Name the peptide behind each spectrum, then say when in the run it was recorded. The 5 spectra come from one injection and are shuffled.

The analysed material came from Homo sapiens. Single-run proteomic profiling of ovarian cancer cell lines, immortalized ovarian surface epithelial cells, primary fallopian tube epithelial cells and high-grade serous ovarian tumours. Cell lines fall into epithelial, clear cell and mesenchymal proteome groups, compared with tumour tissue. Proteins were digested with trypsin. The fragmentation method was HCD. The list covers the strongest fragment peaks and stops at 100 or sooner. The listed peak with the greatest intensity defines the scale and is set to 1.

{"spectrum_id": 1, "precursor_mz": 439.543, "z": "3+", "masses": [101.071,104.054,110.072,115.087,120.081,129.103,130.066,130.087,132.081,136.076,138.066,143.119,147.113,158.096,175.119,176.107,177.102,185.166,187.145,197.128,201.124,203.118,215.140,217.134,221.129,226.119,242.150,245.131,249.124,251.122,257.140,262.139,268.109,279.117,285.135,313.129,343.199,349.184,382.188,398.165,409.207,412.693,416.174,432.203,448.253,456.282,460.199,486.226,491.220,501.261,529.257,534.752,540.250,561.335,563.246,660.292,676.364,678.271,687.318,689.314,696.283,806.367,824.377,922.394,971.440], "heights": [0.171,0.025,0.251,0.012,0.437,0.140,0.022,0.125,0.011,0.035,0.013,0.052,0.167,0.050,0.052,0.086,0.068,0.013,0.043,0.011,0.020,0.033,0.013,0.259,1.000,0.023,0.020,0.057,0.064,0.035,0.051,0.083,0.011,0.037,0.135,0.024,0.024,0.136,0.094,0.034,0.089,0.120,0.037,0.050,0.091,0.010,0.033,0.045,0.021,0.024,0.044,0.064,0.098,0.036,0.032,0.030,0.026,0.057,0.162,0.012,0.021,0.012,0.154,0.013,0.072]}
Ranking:
- TFPFHFMFDK - 0.99
Peak labels: 104.054 imm M, 110.072 imm H, 120.081 imm F, 129.103 y1-18, 130.087 y1-17, 147.113 y1, 217.134 FP-28 internal, 221.129 a2, 245.131 FP internal, 249.124 b2, 251.122 FM-28 internal, 257.140 FH-28 internal, 262.139 y2, 279.117 FM internal, 285.135 FH internal, 382.188 PFH internal, 409.207 y3, 412.693 y6^2+, 416.174 HFM internal, 432.203 FHF internal, 486.226 y7^2+, 529.257 FPFH internal, 534.752 y8^2+, 540.250 y4, 563.246 FHFM internal, 660.292 PFHFM internal, 687.318 y5, 806.367 y6-18, 824.377 y6, 971.440 y7
Probable second peptide in the scan: TLQLALDLVSSR, 3+, precursor 439.26. Ions: 175.119 y1, 215.140 b2, 343.199 b3, 349.184 y3, 448.253 y4, 456.282 b4, 561.335 y5, 676.364 y6
Eluted at 202.0 min

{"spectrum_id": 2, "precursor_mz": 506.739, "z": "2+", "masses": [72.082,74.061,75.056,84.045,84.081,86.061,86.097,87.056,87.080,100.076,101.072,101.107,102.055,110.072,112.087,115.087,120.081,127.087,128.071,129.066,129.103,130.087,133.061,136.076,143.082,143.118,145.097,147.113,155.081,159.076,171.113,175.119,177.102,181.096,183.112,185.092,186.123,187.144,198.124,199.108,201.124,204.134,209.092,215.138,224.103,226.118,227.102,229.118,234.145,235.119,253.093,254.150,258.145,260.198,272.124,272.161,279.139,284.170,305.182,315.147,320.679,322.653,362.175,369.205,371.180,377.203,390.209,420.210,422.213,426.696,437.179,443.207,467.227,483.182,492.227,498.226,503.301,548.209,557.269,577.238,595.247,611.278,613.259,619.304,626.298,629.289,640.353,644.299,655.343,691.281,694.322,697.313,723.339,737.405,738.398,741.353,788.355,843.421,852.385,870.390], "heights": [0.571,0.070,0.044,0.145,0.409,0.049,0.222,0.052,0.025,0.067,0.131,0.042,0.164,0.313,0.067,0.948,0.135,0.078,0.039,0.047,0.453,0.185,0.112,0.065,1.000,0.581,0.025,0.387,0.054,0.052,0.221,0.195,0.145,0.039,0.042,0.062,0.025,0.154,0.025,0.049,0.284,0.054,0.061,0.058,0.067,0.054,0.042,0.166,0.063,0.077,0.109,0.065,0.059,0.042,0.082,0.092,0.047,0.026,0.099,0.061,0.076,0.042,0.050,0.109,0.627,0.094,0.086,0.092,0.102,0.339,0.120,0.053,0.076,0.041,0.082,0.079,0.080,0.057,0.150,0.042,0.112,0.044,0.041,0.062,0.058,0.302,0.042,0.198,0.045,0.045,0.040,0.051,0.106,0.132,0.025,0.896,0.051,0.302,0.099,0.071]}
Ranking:
- [+43.0058]-VEPSHDASK - 0.99
Peak labels: 72.082 imm V, 84.045 imm E-18, 84.081 imm K-17, 101.107 imm K, 102.055 imm E, 110.072 imm H, 115.087 a1, 129.103 y1-18, 130.087 y1-17, 143.082 b1, 147.113 y1, 159.076 AS internal, 185.092 PS internal, 199.108 EP-28 internal, 209.092 EP-18 internal, 227.102 EP internal, 234.145 y2, 253.093 HD internal, 272.124 b2, 279.139 y5^2+, 305.182 y3, 322.653 y6^2+, 362.175 y7-18^2+, 371.180 y7^2+, 420.210 y4, 426.696 y8-18^2+, 437.179 PSHD internal, 498.226 p-17^2+, 557.269 y5, 595.247 PSHDAS internal, 644.299 y6, 723.339 y7-18, 741.353 y7, 852.385 y8-18, 870.390 y8
Eluted at 26.4 min

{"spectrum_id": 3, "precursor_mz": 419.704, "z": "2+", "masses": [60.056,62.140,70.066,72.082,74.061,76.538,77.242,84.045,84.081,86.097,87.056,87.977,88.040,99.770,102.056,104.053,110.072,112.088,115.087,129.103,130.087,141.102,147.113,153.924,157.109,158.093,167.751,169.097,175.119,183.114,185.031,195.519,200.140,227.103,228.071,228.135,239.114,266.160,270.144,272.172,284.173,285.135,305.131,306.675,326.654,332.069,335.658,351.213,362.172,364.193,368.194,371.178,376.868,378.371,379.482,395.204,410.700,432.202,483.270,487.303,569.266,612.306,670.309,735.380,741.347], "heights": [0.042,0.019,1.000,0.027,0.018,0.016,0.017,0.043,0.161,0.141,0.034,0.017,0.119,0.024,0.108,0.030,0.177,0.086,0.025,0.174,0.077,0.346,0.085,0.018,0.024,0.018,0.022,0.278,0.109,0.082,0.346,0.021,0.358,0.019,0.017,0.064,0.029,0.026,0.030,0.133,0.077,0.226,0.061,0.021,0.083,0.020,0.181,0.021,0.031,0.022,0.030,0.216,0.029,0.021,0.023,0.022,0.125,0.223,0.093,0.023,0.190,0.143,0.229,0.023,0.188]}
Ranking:
- PATHC[+57.0215]PR - 0.99
Peak labels: 70.066 imm P, 74.061 imm T, 110.072 imm H, 112.088 imm R-17, 141.102 a2, 157.109 y1-18, 158.093 y1-17, 169.097 b2, 175.119 y1, 239.114 TH internal, 270.144 b3, 272.172 y2, 285.135 y4^2+, 326.654 y5-18^2+, 335.658 y5^2+, 362.172 y6-18^2+, 371.178 y6^2+, 410.700 p-18^2+, 432.202 y3, 569.266 y4, 670.309 y5, 741.347 y6
Eluted at 9.5 min

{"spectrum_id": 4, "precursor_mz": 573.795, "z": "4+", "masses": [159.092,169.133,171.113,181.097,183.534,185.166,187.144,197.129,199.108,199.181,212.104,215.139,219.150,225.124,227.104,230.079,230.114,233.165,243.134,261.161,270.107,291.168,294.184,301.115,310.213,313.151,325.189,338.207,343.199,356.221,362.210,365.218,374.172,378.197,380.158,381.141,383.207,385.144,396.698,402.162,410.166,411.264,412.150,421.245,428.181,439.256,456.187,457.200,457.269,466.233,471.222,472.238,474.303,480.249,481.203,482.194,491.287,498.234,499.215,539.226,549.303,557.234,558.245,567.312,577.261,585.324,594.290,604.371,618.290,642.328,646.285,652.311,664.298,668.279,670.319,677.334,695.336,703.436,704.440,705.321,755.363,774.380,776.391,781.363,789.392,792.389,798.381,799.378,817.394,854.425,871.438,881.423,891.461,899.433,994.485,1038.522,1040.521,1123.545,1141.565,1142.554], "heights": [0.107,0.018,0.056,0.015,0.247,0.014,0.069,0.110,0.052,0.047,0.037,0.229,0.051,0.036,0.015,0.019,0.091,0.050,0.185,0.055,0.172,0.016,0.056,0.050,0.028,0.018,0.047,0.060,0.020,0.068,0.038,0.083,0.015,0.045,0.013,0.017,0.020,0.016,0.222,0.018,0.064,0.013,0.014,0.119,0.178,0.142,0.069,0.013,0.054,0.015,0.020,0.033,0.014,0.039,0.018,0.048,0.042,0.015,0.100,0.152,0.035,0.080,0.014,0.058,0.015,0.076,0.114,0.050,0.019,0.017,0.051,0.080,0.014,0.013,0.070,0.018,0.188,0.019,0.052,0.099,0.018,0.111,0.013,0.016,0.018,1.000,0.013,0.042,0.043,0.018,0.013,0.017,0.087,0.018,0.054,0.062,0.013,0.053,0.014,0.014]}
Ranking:
- ELLTQPGDWTLFVPTNDAFK - 0.99
Peak labels: 159.092 imm W, 169.133 VP-28 internal, 171.113 PT-28 internal, 181.097 PT-18 internal, 197.129 VP internal, 199.108 PT internal, 212.104 TQ-18 internal, 215.139 a2, 225.124 b2-18, 230.079 ND internal, 230.114 TQ internal, 233.165 LF-28 internal, 243.134 b2, 261.161 LF internal, 270.107 PGD internal, 294.184 y2, 301.115 NDA internal, 313.151 PTN internal, 325.189 LTQ-18 internal, 338.207 b3-18, 343.199 LTQ internal, 356.221 b3, 362.210 TLF internal, 365.218 y3, 396.698 y7^2+, 402.162 TNDA internal, 428.181 PTND internal, 439.256 b4-18, 456.187 PGDW internal, 457.269 b4, 480.249 y4, 499.215 PTNDA internal, 557.234 PGDWT internal, 567.312 b5-18, 577.261 y5-17, 585.324 b5, 594.290 y5, 646.285 PTNDAF internal, 670.319 PGDWTL internal, 677.334 y6-18, 695.336 y6, 774.380 y7-18, 792.389 y7, 854.425 b8, 891.461 y8, 1038.522 y9, 1040.521 b9, 1123.545 b10-18, 1141.565 b10
Eluted at 239.4 min

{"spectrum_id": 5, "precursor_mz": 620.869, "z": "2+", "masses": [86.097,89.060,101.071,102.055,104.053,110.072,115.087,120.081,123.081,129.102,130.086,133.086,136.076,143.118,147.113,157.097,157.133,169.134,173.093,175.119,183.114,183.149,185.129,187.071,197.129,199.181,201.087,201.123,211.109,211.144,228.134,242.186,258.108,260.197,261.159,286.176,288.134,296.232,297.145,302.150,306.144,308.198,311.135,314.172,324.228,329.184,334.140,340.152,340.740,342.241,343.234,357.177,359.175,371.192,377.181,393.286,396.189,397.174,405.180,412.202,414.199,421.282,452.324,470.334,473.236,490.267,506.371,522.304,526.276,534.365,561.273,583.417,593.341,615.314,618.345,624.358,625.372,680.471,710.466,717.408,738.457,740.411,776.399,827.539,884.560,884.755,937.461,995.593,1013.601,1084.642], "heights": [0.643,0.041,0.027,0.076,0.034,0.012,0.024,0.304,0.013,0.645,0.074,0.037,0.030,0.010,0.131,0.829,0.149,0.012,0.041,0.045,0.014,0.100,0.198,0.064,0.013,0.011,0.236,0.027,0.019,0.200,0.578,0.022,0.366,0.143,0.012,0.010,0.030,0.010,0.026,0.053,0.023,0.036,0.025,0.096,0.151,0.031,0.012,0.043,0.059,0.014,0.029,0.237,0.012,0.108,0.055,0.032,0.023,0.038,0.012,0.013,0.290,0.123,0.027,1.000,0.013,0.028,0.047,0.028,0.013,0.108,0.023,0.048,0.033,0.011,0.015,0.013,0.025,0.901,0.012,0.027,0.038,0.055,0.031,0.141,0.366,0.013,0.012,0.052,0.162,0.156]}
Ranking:
- [+43.0058]-LAEGFPLPLLK - 0.99
Peak labels: 86.097 imm L/I, 102.055 imm E, 120.081 imm F, 129.102 a1, 130.086 y1-17, 147.113 y1, 157.097 b1, 173.093 AE-28 internal, 183.149 PL-28 internal, 187.071 EG internal, 201.087 AE internal, 211.144 PL internal, 228.134 b2, 242.186 y2-18, 258.108 AEG internal, 260.197 y2, 302.150 GFP internal, 308.198 PLP internal, 324.228 LPL internal, 329.184 a3, 334.140 EGF internal, 340.740 y6^2+, 357.177 b3, 396.189 b4-18, 405.180 AEGF internal, 414.199 b4, 421.282 PLPL internal, 452.324 y4-18, 470.334 y4, 534.365 PLPLL internal, 561.273 b5, 583.417 y5, 680.471 y6, 827.539 y7, 884.560 y8, 995.593 y9-18, 1013.601 y9, 1084.642 y10
Eluted at 246.8 min